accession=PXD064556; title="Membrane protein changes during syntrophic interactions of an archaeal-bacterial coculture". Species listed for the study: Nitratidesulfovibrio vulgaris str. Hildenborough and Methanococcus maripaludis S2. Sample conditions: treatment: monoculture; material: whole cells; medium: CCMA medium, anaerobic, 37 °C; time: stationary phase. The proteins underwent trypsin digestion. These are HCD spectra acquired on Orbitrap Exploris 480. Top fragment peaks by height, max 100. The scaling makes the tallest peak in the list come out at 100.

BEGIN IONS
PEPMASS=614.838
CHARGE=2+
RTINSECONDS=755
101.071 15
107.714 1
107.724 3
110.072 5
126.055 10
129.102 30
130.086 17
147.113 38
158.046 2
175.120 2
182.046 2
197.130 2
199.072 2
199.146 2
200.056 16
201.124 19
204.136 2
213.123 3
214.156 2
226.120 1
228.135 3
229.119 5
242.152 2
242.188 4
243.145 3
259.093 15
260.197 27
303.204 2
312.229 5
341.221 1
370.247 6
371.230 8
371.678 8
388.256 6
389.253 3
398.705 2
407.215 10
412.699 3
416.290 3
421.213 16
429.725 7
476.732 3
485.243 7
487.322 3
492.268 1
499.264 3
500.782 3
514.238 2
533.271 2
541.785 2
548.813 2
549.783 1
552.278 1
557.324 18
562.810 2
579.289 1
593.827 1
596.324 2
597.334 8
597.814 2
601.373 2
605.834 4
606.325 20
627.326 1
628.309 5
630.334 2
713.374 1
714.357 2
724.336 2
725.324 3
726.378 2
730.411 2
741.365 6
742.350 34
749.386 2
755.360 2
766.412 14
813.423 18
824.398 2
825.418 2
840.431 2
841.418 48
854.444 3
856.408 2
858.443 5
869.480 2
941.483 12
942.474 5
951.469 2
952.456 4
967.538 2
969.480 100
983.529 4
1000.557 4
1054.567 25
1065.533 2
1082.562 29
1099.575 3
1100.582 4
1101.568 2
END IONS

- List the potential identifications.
  DINRENVQIK
Conf.: confident
Alternative assignments: none in contention

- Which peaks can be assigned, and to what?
  101.071 -> imm Q, 129.102 -> y1-H2O, 130.086 -> y1-NH3, 147.113 -> y1, 201.124 -> a2, 214.156 -> QI-CO internal, 228.135 -> IN internal, 229.119 -> b2, 242.152 -> QI internal, 242.188 -> y2-H2O, 260.197 -> y2, 341.221 -> VQI internal, 370.247 -> y3-H2O, 371.230 -> y3-NH3, 371.678 -> b6(2+), 388.256 -> y3, 412.699 -> b7-NH3(2+), 421.213 -> b7(2+), 476.732 -> b8-NH3(2+), 485.243 -> b8(2+), 487.322 -> y4, 492.268 -> y8-NH3(2+), 499.264 -> b4, 500.782 -> y8(2+), 514.238 -> NREN internal, 533.271 -> b9-NH3(2+), 541.785 -> b9(2+), 548.813 -> y9-NH3(2+), 557.324 -> y9(2+), 601.373 -> y5, 605.834 -> precursor-H2O(2+), 606.325 -> precursor-NH3(2+), 628.309 -> b5, 714.357 -> a6, 724.336 -> b6-H2O, 725.324 -> b6-NH3, 730.411 -> y6, 742.350 -> b6, 813.423 -> a7, 824.398 -> b7-NH3, 841.418 -> b7, 869.480 -> y7-NH3, 941.483 -> a8, 951.469 -> b8-H2O, 952.456 -> b8-NH3, 969.480 -> b8, 983.529 -> y8-NH3, 1000.557 -> y8, 1054.567 -> a9, 1065.533 -> b9-NH3, 1082.562 -> b9

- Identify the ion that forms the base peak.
  Ion b8 is the peak at m/z 969.480: the first 8 residues (DINRENVQ), charge 1+.

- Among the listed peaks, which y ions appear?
  y1, y2, y3, y4, y5, y6, y8 and y9.

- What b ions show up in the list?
  b2, b4, b5, b6, b7, b8 and b9.

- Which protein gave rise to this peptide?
  Proteasome-activating nucleotidase (pan, Q6LWR0, Methanococcus maripaludis), residues 43 to 52.